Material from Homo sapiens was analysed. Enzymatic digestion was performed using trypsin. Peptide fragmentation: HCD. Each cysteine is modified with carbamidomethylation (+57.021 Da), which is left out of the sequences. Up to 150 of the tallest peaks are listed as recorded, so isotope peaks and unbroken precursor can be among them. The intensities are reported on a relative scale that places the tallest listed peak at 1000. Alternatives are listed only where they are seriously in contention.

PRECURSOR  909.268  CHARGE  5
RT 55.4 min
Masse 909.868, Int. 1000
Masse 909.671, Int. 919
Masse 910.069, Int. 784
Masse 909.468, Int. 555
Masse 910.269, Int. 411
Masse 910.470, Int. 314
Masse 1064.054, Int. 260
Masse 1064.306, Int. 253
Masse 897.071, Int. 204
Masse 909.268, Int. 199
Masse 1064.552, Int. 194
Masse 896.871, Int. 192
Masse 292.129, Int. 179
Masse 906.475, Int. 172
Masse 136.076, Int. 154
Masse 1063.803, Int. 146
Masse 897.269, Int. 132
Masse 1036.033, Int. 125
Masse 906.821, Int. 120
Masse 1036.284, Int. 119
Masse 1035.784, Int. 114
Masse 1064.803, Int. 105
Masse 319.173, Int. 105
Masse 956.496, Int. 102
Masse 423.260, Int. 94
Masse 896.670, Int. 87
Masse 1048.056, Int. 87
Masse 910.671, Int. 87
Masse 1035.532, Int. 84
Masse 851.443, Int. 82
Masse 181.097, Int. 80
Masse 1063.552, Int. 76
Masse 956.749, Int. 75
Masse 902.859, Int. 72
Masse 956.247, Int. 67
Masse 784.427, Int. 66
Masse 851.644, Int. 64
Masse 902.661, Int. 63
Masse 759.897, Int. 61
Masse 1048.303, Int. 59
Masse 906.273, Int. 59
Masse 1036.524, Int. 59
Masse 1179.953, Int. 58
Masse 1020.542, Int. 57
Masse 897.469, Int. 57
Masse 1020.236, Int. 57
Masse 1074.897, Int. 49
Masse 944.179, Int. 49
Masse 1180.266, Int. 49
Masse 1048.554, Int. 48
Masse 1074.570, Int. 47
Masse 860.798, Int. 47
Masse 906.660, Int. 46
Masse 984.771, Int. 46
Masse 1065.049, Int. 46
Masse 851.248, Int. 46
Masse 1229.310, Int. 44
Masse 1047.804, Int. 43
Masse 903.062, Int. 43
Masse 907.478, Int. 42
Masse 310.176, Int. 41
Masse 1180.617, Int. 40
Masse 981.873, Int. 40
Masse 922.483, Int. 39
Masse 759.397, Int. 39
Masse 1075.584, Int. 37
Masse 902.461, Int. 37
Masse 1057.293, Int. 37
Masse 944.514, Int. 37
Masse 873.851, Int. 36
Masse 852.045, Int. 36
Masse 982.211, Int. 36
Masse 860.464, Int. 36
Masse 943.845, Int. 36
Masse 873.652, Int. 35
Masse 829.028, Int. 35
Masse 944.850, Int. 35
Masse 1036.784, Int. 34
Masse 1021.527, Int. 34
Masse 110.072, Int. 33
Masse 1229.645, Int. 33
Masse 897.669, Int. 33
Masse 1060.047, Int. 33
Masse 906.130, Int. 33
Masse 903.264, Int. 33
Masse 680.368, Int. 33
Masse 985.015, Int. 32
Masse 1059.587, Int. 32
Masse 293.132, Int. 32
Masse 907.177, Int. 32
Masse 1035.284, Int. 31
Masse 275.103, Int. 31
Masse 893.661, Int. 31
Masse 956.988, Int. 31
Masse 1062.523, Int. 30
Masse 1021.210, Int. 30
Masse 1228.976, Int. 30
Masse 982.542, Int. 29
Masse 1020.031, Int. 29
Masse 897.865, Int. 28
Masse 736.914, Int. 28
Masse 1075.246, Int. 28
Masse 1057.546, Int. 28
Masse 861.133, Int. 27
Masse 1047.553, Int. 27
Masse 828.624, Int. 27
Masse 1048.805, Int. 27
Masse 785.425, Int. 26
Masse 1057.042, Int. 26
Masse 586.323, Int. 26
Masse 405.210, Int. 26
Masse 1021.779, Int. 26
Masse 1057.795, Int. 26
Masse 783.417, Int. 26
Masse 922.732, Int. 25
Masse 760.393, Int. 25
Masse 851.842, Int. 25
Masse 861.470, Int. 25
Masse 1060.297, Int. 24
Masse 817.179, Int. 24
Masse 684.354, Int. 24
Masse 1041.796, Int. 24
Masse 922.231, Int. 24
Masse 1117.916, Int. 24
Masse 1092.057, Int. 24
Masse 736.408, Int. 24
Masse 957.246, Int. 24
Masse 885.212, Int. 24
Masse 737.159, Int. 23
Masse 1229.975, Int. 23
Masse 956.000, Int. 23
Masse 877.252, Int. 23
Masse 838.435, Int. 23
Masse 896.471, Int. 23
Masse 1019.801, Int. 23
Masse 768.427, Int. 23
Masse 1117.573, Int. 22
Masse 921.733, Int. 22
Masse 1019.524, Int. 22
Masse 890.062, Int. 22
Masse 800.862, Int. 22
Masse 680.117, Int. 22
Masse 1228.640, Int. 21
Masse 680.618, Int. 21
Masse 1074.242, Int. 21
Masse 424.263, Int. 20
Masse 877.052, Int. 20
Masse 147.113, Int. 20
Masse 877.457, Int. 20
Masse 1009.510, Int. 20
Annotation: immonium H = 110.072, immonium Y = 136.076, b2-NH3 = 275.103, b2 = 292.129, b2 M+1 = 293.132, y3 = 319.173, b3 = 405.210, y14++ = 759.397, y14++ M+1 = 759.897, y14++ M+2 = 760.393, b13++ = 800.862, y23+++ = 860.464, y23+++ M+1 = 860.798, y23+++ M+2 = 861.133, y23+++ M+3 = 861.470, precursor-CH4SO^5 = 896.471, precursor-CH4SO^5 M+1 = 896.670, precursor-CH4SO^5 M+2 = 896.871, precursor-CH4SO^5 M+3 = 897.071, precursor^5 = 909.268, precursor^5 M+1 = 909.468, precursor^5 M+2 = 909.671, precursor^5 M+3 = 909.868, y25+++ = 943.845, y25+++ M+1 = 944.179, y25+++ M+2 = 944.514, y25+++ M+3 = 944.850, y10 = 1062.523, y28+++ = 1074.242, y28+++ M+1 = 1074.570, y28+++ M+2 = 1074.897, y32+++ = 1228.640, y32+++ M+1 = 1228.976, y32+++ M+2 = 1229.310, y32+++ M+3 = 1229.645
Peptide candidates:
  YQLGM(ox)LHFSTQYDLLHNHLTVRVIEARDLPPPISHDGSR [0.90]
Molecular formula: C202H313N59O59S; Protein match: Synaptotagmin-17 (SYT17, Q9BSW7); Species: Homo sapiens; Neutral mass: 4541.304 Da; Order taken from the database: Y1-Q2, G4-H7, F8-Q11, Y12-D13, L15-H16, N17-E25, A26-L29, P30-D36, G37-R39